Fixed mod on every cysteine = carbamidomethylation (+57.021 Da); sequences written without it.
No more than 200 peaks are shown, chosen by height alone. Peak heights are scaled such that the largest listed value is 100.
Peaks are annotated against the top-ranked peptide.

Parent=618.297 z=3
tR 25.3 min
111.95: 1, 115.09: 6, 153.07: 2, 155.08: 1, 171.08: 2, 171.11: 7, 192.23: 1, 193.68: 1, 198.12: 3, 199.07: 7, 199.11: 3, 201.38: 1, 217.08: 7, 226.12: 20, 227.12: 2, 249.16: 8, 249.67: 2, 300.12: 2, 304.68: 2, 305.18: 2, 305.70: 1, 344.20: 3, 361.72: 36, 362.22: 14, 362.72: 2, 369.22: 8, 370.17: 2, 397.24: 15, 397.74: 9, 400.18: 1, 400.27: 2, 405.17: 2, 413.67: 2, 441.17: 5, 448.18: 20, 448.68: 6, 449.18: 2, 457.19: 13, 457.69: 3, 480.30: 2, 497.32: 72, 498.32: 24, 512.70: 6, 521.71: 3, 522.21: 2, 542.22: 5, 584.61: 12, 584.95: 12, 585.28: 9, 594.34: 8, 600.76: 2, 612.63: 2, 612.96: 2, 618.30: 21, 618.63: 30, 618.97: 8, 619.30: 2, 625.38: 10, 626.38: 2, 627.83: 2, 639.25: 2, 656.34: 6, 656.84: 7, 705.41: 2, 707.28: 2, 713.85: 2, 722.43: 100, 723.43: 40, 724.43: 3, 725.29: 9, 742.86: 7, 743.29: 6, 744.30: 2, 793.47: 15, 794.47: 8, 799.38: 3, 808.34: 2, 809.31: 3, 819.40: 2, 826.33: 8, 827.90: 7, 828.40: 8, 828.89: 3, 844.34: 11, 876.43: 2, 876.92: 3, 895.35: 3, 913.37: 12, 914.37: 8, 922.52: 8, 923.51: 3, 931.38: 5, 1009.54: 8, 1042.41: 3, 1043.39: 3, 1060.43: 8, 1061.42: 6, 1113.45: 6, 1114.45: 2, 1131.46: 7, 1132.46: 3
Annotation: 400.27: y3, 497.32: y4, 249.16: y4^2+, 625.38: y5, 722.43: y6, 361.72: y6^2+, 793.47: y7, 397.24: y7^2+, 922.52: y8, 1009.54: y9, 627.83: y12^2+, 656.34: y13^2+, 713.85: y14^2+, 799.38: y16^2+, 827.90: y17^2+, 876.43: y18^2+, 584.61: y18^3+, 199.11: b2, 370.17: b4, 542.22: b6, 743.29: b9, 844.34: b10, 931.38: b11, 1060.43: b12, 1131.46: b13, 480.30: y4-17, 304.68: y5-17^2+, 705.41: y6-17, 639.25: b8-17, 725.29: b9-18, 826.33: b10-18, 913.37: b11-18, 1042.41: b12-18, 1043.39: b12-17, 1113.45: b13-18, 171.11: a2, 612.63: prec-17^3+, 618.30: prec^3+, 155.08: internal PG, 198.12: internal PQ-28, 199.07: internal SE-18, 217.08: internal SE, 226.12: internal PQ, 441.17: internal PGNGD, 227.12: internal PQ isotope, 249.67: y4^2+ isotope, 305.18: y5-17^2+ isotope, 362.22: y6^2+ isotope, 362.72: y6^2+ 2nd isotope, 397.74: y7^2+ isotope, 498.32: y4 isotope, 584.95: y18^3+ isotope, 585.28: y18^3+ 2nd isotope, 612.96: prec-17^3+ isotope, 618.63: prec^3+ isotope, 618.97: prec^3+ 2nd isotope, 619.30: prec^3+ 3rd isotope, 626.38: y5 isotope, 656.84: y13^2+ isotope, 723.43: y6 isotope, 724.43: y6 2nd isotope, 744.30: b9 isotope, 794.47: y7 isotope, 828.40: y17^2+ isotope, 828.89: y17^2+ 2nd isotope, 914.37: b11-18 isotope, 1061.42: b12 isotope, 1114.45: b13-18 isotope, 1132.46: b13 isotope
Rank 1: TPGNGDGGSTSEAPQPPRK (99%)
Molecular formula: C75H121N25O30 | Share of listed intensity explained: 85% | Backbone bonds with an ion: 15 of 18 | Protein match: Mortality factor 4-like protein 2 (MORF4L2, Q15014) | Protein positions: 82-100

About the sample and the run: In terms of species, the sample is from Homo sapiens. Proteolytic enzyme: trypsin. The spectra were recorded with HCD fragmentation.